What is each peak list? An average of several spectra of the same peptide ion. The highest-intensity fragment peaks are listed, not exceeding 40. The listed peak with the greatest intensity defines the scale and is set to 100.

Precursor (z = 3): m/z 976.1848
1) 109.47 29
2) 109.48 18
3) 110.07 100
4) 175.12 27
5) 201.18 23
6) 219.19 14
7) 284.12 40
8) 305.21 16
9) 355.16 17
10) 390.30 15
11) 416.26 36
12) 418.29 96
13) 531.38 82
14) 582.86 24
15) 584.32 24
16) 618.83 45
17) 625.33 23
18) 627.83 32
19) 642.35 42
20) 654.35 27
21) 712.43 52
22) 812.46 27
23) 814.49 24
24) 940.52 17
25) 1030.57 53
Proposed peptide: (itraq8)-ILPADSEHSAIFQC(cam)IQGLPEGALR, fairly high
Mods: an iTRAQ 8-plex tag on the N-terminus and carbamidomethylation on C14 | Calculated monoisotopic mass: 2925.5325 Da | Species: Arabidopsis thaliana | Residues the ladder does not order: P3-D5, S6-E7, A10-I15, G17-L18, P19-E20, G21-L23
Explained peaks: 175.12 (y1), 416.26 (y4), 642.35 (y6), 812.46 (y8), 940.52 (y9), 418.29 (b1), 531.38 (b2), 814.49 (b5), 1030.57 (b7), 584.32 (b8^2+), 627.83 (b9^2+), 625.33 (y6-NH3), 618.83 (b9-H2O^2+), 654.35 (b10-H2O^2+), 390.30 (a1), 284.12 (PAD internal), 355.16 (PEGA internal), 110.07 (immonium H), 305.21 (whole tag)

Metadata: The sample comes from Arabidopsis thaliana. Ion dissociation was performed by HCD.